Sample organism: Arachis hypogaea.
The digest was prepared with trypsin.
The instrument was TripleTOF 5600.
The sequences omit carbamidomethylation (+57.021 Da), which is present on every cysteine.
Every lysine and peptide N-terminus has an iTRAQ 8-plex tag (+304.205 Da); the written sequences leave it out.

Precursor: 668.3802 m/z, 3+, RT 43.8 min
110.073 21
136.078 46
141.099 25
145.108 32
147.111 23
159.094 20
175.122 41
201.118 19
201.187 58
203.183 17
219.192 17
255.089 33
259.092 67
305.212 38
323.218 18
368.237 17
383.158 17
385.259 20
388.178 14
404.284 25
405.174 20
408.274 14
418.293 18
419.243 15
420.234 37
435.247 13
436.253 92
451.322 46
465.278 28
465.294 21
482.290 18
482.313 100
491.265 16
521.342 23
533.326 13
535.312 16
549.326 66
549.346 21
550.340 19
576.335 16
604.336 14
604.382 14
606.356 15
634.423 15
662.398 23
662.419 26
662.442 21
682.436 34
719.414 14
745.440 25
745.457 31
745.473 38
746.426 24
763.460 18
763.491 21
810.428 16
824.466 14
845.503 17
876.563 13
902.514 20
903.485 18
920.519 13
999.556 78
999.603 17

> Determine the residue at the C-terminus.
That is arginine (R).

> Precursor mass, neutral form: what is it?
First m/z − 1.00728, then × 3: 2002.119 Da.

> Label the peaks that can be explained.
175.12 → y1 +R
385.26 → y3 +PL
482.31 → y4 +P
682.44 → y6 +SI
845.50 → y7 +Y
902.51 → y8 +G
999.56 → y9 +P
436.25 → b1 +M
549.35 → b2 +I
662.42 → b3 +I
763.46 → b4 +T
876.56 → b5 +L
368.24 → y3-17
465.28 → y4-17
719.41 → y13-17^2
745.46 → b4-18
521.34 → a2
634.42 → a3
662.40 → precursor-18^3
136.08 → Imm-Y

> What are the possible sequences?
MIITLQPGYSIPPLR
Assignment confidence: very strong